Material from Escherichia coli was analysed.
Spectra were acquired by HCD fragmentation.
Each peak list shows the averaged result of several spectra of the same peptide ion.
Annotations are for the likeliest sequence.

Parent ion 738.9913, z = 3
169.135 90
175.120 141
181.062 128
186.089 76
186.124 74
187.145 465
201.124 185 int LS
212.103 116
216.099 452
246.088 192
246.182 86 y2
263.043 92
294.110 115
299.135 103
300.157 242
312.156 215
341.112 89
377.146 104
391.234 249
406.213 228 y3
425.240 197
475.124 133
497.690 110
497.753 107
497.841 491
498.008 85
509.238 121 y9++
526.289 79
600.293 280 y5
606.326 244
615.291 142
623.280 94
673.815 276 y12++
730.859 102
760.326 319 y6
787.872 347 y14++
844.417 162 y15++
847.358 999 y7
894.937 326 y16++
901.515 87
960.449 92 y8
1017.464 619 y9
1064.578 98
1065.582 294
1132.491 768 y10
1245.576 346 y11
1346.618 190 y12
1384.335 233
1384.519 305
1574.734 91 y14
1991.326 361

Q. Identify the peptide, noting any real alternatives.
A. MS(ph)QTIDLTLDGLSC(cam)GHC(cam)VK - 95%

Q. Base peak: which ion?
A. The peak at m/z 847.358 belongs to y7, i.e. the last 7 residues (SCGHCVK), charge 1+.